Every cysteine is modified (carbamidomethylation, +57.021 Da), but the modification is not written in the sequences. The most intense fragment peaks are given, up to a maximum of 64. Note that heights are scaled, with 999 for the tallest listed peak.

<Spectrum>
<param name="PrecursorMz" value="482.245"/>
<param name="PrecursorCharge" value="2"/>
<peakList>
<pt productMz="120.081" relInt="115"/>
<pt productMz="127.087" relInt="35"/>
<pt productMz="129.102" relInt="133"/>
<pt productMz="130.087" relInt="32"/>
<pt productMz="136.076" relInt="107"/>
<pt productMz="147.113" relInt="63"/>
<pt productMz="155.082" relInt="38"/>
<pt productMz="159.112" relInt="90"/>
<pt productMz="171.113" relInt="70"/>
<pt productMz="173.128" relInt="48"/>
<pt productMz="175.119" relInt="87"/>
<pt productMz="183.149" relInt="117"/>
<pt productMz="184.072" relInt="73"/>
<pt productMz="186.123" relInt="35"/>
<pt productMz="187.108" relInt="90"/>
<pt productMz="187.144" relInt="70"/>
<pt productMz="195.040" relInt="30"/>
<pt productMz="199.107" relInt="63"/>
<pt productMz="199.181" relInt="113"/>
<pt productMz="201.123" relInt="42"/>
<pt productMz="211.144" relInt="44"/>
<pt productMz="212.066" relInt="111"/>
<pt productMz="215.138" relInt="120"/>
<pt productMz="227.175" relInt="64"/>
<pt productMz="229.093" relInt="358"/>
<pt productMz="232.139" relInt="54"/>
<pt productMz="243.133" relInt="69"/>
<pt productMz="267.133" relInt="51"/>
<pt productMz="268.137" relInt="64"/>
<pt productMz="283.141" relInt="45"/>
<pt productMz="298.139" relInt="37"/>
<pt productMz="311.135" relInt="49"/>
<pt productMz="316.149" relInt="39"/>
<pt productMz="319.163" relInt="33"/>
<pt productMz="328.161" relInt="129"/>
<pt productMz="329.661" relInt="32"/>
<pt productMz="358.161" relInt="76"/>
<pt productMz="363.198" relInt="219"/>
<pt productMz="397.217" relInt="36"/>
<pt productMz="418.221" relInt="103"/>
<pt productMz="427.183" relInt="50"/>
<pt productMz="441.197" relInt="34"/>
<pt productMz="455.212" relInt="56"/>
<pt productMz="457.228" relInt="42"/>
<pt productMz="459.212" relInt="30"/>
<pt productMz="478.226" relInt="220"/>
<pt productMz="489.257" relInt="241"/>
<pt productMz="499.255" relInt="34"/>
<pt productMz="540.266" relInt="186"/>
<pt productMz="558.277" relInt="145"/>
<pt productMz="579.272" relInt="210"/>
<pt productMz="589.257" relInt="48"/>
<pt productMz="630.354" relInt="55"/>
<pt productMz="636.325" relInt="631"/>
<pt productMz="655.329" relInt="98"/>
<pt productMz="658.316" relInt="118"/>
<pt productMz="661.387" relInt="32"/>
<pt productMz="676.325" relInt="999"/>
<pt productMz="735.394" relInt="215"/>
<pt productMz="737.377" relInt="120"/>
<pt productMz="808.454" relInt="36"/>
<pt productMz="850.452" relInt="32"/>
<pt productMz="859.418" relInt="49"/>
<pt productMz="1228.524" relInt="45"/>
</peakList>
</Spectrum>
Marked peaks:
- imm. F, 120.081
- y1+, 175.119
- b2-NH3+, 212.066
- b2+, 229.093
- y2+, 232.139
- b3-NH3+, 311.135
- b3+, 328.161
- y3+, 418.221
- y4+, 489.257
- y5+, 636.325
- y6+, 735.394
Assignment: NNVFAWGR
Confidence: 99%
Could also be: none found
Calculated monoisotopic mass: 962.4722 Da
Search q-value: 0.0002
Measured neutral mass: 962.475 Da
Order not fixed by the main ion series: none

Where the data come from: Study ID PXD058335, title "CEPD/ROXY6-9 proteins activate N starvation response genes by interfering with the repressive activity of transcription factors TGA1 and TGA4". Sample species: Arabidopsis thaliana. The sample: strain: Col-0; material: root; treatment: biotin 150 µM, 1 h; extract: streptavidin pull-down of biotinylated proteins. The protease here was trypsin. MS instrument: Q Exactive HF. Where isotope peaks gave a fragment's charge, it was converted to its singly charged m/z.